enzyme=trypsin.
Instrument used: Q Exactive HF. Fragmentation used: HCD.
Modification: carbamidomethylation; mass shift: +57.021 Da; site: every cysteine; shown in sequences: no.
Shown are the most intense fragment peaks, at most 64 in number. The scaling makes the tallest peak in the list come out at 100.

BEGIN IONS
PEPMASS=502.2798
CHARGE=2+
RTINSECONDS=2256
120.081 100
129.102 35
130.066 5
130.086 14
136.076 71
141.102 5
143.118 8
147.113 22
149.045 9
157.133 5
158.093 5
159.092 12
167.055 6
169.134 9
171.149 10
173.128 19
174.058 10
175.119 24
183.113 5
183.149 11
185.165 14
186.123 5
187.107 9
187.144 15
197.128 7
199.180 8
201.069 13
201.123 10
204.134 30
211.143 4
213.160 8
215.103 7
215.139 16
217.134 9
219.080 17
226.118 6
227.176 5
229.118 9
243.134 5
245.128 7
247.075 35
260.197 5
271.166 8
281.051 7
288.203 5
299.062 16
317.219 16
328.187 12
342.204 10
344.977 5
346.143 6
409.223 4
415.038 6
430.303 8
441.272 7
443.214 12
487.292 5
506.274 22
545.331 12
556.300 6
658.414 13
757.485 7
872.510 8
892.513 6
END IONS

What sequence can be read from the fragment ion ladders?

The 2+ precursor ion, m/z 502.2798, has neutral mass 1002.545 Da.

Starting from water plus a proton (19.018), the y series reads from the C-terminus:
y1 147.113: +128.095 = K
y2 204.134: +57.021 = G
y3 317.219: +113.085 = L/I
y4 430.303: +113.084 = L/I
y5 545.331: +115.028 = D
y6 658.414: +113.083 = L/I
y7 757.485: +99.071 = V
y8 872.510: +115.025 = D
End of the y ladder to MH+: 131.04 = M

b ladder from the N-terminus, baseline proton = 1.007:
b2 247.075: +246.068 = a mass that would fit D + M
b3 346.143: +99.068 = V

The matching peptide is MDVIDLIGK; 1002.542 Da is its calculated mass. Telling L from I takes more than these masses.

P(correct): 99%
Peak labels:
129.102 y1-H2O
130.086 y1-NH3
147.113 y1
186.123 y2-H2O
187.107 y2-NH3
204.134 y2
219.080 a2
247.075 b2
317.219 y3
328.187 internal DVI
342.204 internal IDL
346.143 b3
430.303 y4
441.272 internal VIDL
443.214 internal DVID
545.331 y5
658.414 y6
757.485 y7
872.510 y8